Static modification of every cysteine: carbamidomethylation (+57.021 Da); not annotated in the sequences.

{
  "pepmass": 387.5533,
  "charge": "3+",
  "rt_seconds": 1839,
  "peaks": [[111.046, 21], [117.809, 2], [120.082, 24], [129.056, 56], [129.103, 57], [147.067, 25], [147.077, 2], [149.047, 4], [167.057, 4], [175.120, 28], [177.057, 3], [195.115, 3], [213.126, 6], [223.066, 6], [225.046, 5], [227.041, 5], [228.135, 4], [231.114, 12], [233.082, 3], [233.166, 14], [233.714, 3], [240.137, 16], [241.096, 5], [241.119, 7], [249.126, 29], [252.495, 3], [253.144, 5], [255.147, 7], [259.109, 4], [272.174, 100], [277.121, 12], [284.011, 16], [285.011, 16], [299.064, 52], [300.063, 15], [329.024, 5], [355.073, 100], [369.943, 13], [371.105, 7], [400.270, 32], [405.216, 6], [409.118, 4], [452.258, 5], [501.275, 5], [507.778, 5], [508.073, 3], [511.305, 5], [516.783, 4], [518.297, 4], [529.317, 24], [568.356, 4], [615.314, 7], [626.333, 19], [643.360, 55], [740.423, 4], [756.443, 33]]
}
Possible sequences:
1) KEFLNEKPR | 0.99
Mods: none
Precursor mass error: +2.7 ppm
Intensity explained: 48%
Taxon: Homo sapiens
Measured neutral mass: 1159.638 Da
Assignments: [(175.120, "y1"), (272.174, "y2"), (400.270, "y3"), (529.317, "y4"), (643.360, "y5"), (756.443, "y6"), (452.258, "y7^2+"), (516.783, "y8^2+"), (405.216, "b3"), (518.297, "b4"), (255.147, "y2-NH3"), (511.305, "y4-H2O"), (626.333, "y5-NH3"), (507.778, "y8-H2O^2+"), (240.137, "b2-H2O"), (241.119, "b2-NH3"), (501.275, "b4-NH3"), (615.314, "b5-NH3"), (228.135, "int LN"), (249.126, "int EF-CO"), (259.109, "int EF-H2O"), (277.121, "int EF"), (120.082, "Imm-F")]

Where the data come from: Derived from Homo sapiens. Frag. method: HCD.